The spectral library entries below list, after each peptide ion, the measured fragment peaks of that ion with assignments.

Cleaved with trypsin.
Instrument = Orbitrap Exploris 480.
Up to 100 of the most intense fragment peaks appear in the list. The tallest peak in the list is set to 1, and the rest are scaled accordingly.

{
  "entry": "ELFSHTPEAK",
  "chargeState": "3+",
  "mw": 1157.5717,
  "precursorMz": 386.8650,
  "Mz": [110.071, 115.086, 120.081, 129.066, 129.102, 130.086, 136.076, 141.066, 147.113, 150.037, 155.082, 158.092, 162.091, 173.129, 175.119, 185.165, 187.144, 195.088, 197.104, 197.128, 199.107, 200.140, 201.124, 204.134, 207.113, 208.072, 213.160, 215.139, 218.150, 225.098, 225.122, 227.103, 233.096, 233.165, 239.114, 242.150, 257.161, 264.111, 267.115, 271.177, 274.188, 283.140, 285.228, 288.203, 294.146, 298.139, 308.135, 310.140, 312.155, 316.151, 317.218, 326.145, 328.150, 329.182, 336.145, 341.218, 347.193, 352.234, 354.157, 370.245, 372.166, 385.223, 399.187, 399.235, 416.262, 444.245, 447.197, 449.723, 455.204, 465.208, 473.214, 501.267, 502.301, 514.299, 518.235, 527.281, 529.347, 530.329, 534.232, 536.245, 545.292, 552.242, 555.279, 557.340, 601.294, 605.268, 623.277, 625.327, 643.342, 643.407, 658.386, 664.342, 681.300, 682.353, 699.313, 751.372, 769.381, 771.441, 857.370, 916.449],
  "I": [0.198, 0.026, 1.000, 0.077, 0.350, 0.184, 0.043, 0.055, 0.220, 0.036, 0.037, 0.064, 0.023, 0.031, 0.880, 0.137, 0.032, 0.026, 0.051, 0.563, 0.044, 0.046, 0.046, 0.033, 0.074, 0.030, 0.133, 0.182, 0.388, 0.237, 0.049, 0.051, 0.033, 0.045, 0.078, 0.025, 0.122, 0.022, 0.017, 0.028, 0.037, 0.027, 0.037, 0.089, 0.018, 0.058, 0.031, 0.026, 0.017, 0.019, 0.019, 0.105, 0.024, 0.036, 0.018, 0.033, 0.022, 0.083, 0.064, 0.127, 0.048, 0.016, 0.036, 0.056, 0.097, 0.334, 0.024, 0.062, 0.033, 0.023, 0.092, 0.040, 0.019, 0.123, 0.038, 0.058, 0.035, 0.023, 0.048, 0.026, 0.270, 0.038, 0.019, 0.065, 0.030, 0.055, 0.036, 0.026, 0.142, 0.023, 0.065, 0.268, 0.040, 0.298, 0.030, 0.295, 0.272, 0.024, 0.023, 0.087],
  "ann": ["immonium H", "", "immonium F", "", "y1-18", "y1-17", "", "", "y1", "", "", "", "", "", "", "", "", "", "internal SH-28", "", "internal TP", "y2-18", "y2-17", "", "", "", "", "a2", "y2", "internal SH", "b2-18", "internal PE", "", "", "internal HT", "", "", "", "", "", "", "", "", "", "", "internal PEA", "internal SHT-18", "internal TPE-18", "", "", "", "internal SHT", "internal TPE", "y3-18", "", "", "y3", "", "internal FSH-18", "", "internal FSH", "", "internal TPEA", "", "", "y4", "", "y8-18^2+", "", "internal HTPE", "internal FSHT", "", "", "", "", "y5-18", "", "", "", "", "y5", "", "", "", "", "", "", "", "", "", "", "y6-18", "", "y6", "", "y7-18", "y7", "", "", "y8"]
}
Reliability: 99%

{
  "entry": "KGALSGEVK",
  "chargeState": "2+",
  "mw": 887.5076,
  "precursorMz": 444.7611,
  "Mz": [110.071, 129.102, 130.086, 141.102, 147.113, 149.045, 155.118, 168.113, 169.097, 175.119, 225.043, 228.171, 239.150, 240.134, 242.150, 246.182, 257.140, 257.161, 274.104, 285.135, 325.223, 329.181, 341.018, 342.250, 345.156, 353.219, 357.214, 359.028, 370.244, 373.172, 375.223, 384.151, 387.186, 402.161, 427.268, 432.245, 435.756, 457.277, 458.224, 487.251, 497.234, 497.273, 501.229, 514.298, 515.246, 519.277, 530.257, 541.346, 546.277, 569.293, 586.321, 596.306, 598.320, 614.314, 615.348, 625.329, 626.315, 632.361, 643.341, 691.343, 697.392, 703.398, 714.412, 724.399, 725.382, 742.408, 760.419, 770.404, 871.488, 888.514],
  "I": [0.021, 0.416, 0.152, 0.013, 0.247, 0.035, 0.012, 0.010, 0.033, 0.029, 0.013, 0.027, 0.012, 0.053, 0.012, 0.217, 0.011, 0.021, 0.036, 0.014, 0.014, 0.016, 0.119, 0.024, 0.056, 0.013, 0.021, 0.106, 0.040, 0.025, 0.014, 0.016, 0.010, 0.019, 0.039, 0.064, 0.010, 0.014, 0.027, 0.022, 0.040, 0.011, 0.019, 0.040, 0.067, 0.190, 0.018, 0.023, 0.011, 0.011, 0.021, 0.018, 0.016, 0.021, 0.069, 0.046, 0.098, 0.129, 0.367, 0.010, 0.011, 0.186, 0.072, 0.013, 0.015, 0.162, 1.000, 0.046, 0.331, 0.570],
  "ann": ["", "y1-18", "y1-17", "", "y1", "", "", "b2-18", "b2-17", "", "", "y2-18", "b3-18", "b3-17", "internal GAL", "y2", "", "b3", "internal SGE", "", "", "internal GALS", "", "a4", "", "b4-17", "y3-18", "", "b4", "internal SGEV", "y3", "", "internal LSGE", "", "", "y4", "p-18^2+", "b5", "", "", "", "b6-17", "", "b6", "", "y5", "", "", "", "", "", "", "", "", "a7", "b7-18", "b7-17", "y6", "b7", "", "", "y7", "a8", "b8-18", "b8-17", "b8", "y8", "", "", "p"]
}
Reliability: 99%

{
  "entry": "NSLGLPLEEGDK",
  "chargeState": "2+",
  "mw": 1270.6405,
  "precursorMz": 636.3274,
  "Mz": [110.071, 119.049, 120.081, 129.066, 129.102, 130.086, 136.076, 141.102, 143.081, 147.113, 157.061, 169.097, 173.128, 174.087, 175.119, 183.113, 183.149, 184.072, 185.165, 193.097, 200.140, 201.124, 202.082, 211.144, 215.139, 221.092, 228.135, 229.118, 235.108, 238.119, 243.134, 258.145, 283.144, 295.143, 297.156, 298.140, 315.167, 319.161, 320.125, 336.119, 340.186, 355.160, 368.229, 372.189, 385.256, 429.246, 430.194, 440.247, 448.203, 451.229, 454.160, 455.194, 469.229, 482.271, 499.299, 527.261, 529.345, 577.246, 579.325, 586.260, 603.322, 610.336, 610.439, 628.341, 638.287, 638.435, 641.277, 650.289, 659.285, 663.358, 678.395, 682.369, 690.330, 749.431, 753.428, 754.431, 769.372, 787.382, 791.404, 811.376, 834.413, 859.487, 877.493, 883.455, 900.469, 928.526, 938.472, 948.527, 957.488, 984.511, 1045.583, 1048.506, 1053.497, 1062.565, 1070.573, 1074.559, 1092.505, 1110.521, 1143.539, 1148.551],
  "I": [0.080, 0.032, 0.194, 0.044, 0.149, 0.036, 0.928, 0.035, 0.049, 0.071, 0.046, 0.035, 0.059, 0.106, 0.172, 0.035, 0.063, 0.036, 0.053, 0.096, 0.061, 0.100, 0.156, 0.052, 0.064, 0.136, 0.045, 0.040, 0.111, 0.032, 0.033, 0.047, 0.056, 0.036, 0.122, 0.049, 0.114, 0.056, 0.033, 0.349, 0.047, 0.051, 0.078, 0.099, 0.153, 0.060, 0.039, 0.035, 0.113, 0.035, 0.032, 0.075, 0.064, 0.044, 0.245, 0.031, 0.047, 0.103, 0.083, 0.035, 0.044, 0.052, 0.089, 0.459, 0.034, 0.049, 0.101, 0.038, 0.031, 0.056, 0.064, 0.043, 0.059, 0.091, 0.047, 0.053, 0.065, 1.000, 0.740, 0.035, 0.040, 0.042, 0.100, 0.030, 0.095, 0.067, 0.555, 0.087, 0.489, 0.068, 0.194, 0.039, 0.388, 0.033, 0.127, 0.038, 0.041, 0.718, 0.048, 0.032],
  "ann": ["", "", "", "", "y1-18", "y1-17", "", "", "", "y1", "", "", "", "a2", "", "", "", "b2-18", "", "", "", "", "b2", "", "", "", "", "", "", "", "", "internal SLG", "", "", "b3-18", "b3-17", "b3", "y3", "", "", "internal PLE", "b4-17", "", "b4", "", "", "y4-18", "", "y4", "", "", "", "internal PLEE", "", "", "", "", "y5", "", "", "", "", "", "", "", "", "internal PLEEGD", "", "", "", "", "", "y6", "", "", "", "y7-18", "y7", "", "", "", "", "", "", "y8", "", "", "", "y9", "", "", "", "", "", "y10", "", "", "", "", ""]
}
Reliability: 99%

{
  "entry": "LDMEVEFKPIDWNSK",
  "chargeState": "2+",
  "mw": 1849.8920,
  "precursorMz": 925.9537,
  "Mz": [110.071, 120.081, 129.102, 130.086, 136.076, 147.113, 159.092, 175.119, 183.113, 183.149, 201.123, 211.108, 216.134, 219.080, 229.119, 233.096, 234.145, 247.075, 259.122, 261.091, 276.171, 300.156, 326.171, 328.187, 331.163, 340.151, 342.148, 348.188, 358.161, 360.159, 376.118, 376.186, 379.208, 395.193, 405.214, 454.267, 457.230, 461.207, 469.278, 471.191, 475.186, 484.255, 489.201, 505.231, 512.248, 517.241, 534.267, 540.350, 543.248, 560.275, 568.346, 570.258, 586.275, 588.270, 604.228, 609.264, 618.246, 626.291, 632.267, 636.269, 640.344, 649.294, 672.290, 713.327, 717.312, 730.375, 738.359, 754.388, 762.380, 765.317, 824.394, 829.447, 841.419, 842.408, 859.430, 864.377, 909.520, 916.452, 969.514, 970.504, 987.526, 992.476, 1089.528, 1117.569, 1134.595, 1137.576, 1202.609, 1245.633, 1246.619, 1263.638, 1317.642, 1345.681, 1362.704, 1473.732, 1491.752, 1605.766, 1617.767, 1622.786, 1737.807, 1832.892],
  "I": [0.015, 0.026, 0.183, 0.030, 0.034, 0.065, 0.049, 0.020, 0.026, 0.014, 0.073, 0.015, 0.019, 0.024, 0.197, 0.022, 0.117, 0.034, 0.018, 0.145, 0.065, 0.039, 0.046, 0.015, 0.034, 0.025, 0.016, 0.111, 0.057, 0.181, 0.128, 0.031, 0.023, 0.014, 0.017, 0.017, 0.025, 0.078, 0.028, 0.033, 0.085, 0.027, 0.304, 0.015, 0.032, 0.019, 0.248, 0.016, 0.022, 0.054, 0.037, 0.016, 0.017, 0.081, 0.052, 0.024, 0.030, 0.038, 0.020, 0.026, 0.034, 0.173, 0.014, 0.024, 0.085, 0.023, 0.017, 0.019, 0.019, 0.019, 0.015, 0.021, 0.061, 0.101, 1.000, 0.050, 0.023, 0.017, 0.015, 0.054, 0.301, 0.019, 0.046, 0.033, 0.368, 0.030, 0.023, 0.052, 0.084, 0.423, 0.093, 0.033, 0.359, 0.054, 0.121, 0.015, 0.021, 0.203, 0.086, 0.081],
  "ann": ["", "immonium F", "y1-18", "y1-17", "", "y1", "immonium W", "", "", "", "a2", "b2-18", "y2-18", "internal DM-28", "b2", "internal ME-28", "y2", "internal DM", "", "internal ME", "internal FK", "", "internal PID", "", "y3-17", "internal EVE-18", "b3-18", "y3", "internal EVE", "b3", "internal DME", "internal VEF", "", "", "internal EFK", "internal KPID", "", "a4", "", "b4-18", "internal DMEV", "", "b4", "internal EVEF", "internal PIDW", "y4-17", "y4", "", "", "a5", "", "b5-18", "", "b5", "", "", "", "internal PIDWN", "y5-17", "", "", "y5", "", "internal PIDWNS", "b6", "", "", "", "y6", "", "", "", "y7-18", "y7-17", "y7", "b7", "", "", "y8-18", "y8-17", "y8", "b8", "b9", "y9-17", "y9", "", "b10", "y10-18", "y10-17", "y10", "b11", "y11-17", "y11", "y12-18", "y12", "y13-17", "b13", "y13", "y14", ""]
}
Reliability: 99%